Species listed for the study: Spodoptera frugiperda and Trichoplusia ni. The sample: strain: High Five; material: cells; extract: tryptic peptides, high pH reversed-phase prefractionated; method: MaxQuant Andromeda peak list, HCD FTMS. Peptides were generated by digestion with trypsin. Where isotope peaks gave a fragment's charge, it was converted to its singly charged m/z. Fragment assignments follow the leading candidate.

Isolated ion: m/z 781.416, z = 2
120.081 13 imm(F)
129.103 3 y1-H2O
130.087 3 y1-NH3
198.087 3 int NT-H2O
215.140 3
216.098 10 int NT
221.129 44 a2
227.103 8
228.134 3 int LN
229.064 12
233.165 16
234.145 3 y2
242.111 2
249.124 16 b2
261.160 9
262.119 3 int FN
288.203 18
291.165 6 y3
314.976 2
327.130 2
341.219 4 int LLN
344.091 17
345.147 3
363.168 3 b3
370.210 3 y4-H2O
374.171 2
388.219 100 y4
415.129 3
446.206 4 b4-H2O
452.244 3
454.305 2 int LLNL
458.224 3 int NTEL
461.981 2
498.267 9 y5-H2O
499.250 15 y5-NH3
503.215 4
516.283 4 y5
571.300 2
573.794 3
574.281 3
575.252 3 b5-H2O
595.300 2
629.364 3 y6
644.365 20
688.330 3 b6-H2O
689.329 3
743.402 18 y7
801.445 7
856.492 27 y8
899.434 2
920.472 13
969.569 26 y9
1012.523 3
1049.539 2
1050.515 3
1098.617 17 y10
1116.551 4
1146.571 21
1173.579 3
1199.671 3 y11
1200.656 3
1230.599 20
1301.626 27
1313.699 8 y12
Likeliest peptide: TFNTELLNLQPGSK - confident, 99%
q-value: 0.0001 | Taxon: Trichoplusia ni | Neutral mass: 1560.817 Da | Residues the ladder does not order: T1-F2, S13-K14